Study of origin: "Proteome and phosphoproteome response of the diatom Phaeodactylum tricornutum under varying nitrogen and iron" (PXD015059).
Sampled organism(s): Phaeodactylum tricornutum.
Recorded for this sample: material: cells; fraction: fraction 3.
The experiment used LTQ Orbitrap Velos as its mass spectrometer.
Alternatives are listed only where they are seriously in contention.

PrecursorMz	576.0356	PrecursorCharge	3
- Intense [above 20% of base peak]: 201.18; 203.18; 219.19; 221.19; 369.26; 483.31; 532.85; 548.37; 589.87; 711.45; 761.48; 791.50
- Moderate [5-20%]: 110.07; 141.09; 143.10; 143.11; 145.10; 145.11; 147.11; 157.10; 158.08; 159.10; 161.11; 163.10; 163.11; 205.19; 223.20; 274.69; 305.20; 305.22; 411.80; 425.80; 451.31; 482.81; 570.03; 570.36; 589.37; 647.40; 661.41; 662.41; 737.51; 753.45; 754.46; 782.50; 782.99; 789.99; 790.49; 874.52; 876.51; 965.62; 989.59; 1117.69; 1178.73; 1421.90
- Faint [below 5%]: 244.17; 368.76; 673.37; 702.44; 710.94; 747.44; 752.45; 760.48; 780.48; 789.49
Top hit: (itraq8)-K(itraq8)IDVNPK(itraq8) [high]
Mods: an iTRAQ 8-plex tag on the N-terminus, an iTRAQ 8-plex tag on K1 and an iTRAQ 8-plex tag on K7
Molecular formula: C57[13C]21H136N19[15N]3O20
Error: -3.9 ppm
Matched intensity: 44%
Observed mass: 1725.085 Da
Order not fixed by the main ion series: none
Ion assignments: 451.31 y1 +K(itraq8); 548.37 y2 +P; 274.69 y2++; 662.41 y3 +N; 761.48 y4 +V; 876.51 y5 +D; 989.59 y6 +I; 737.51 b1 +(itraq8)-K(itraq8); 369.26 b1++; 425.80 b2++ +I; 965.62 b3 +D; 483.31 b3++; 532.85 b4++ +V; 1178.73 b5 +N; 589.87 b5++; 570.03 precursor-H2O+++; 570.36 precursor-NH3+++; 305.22 whole tag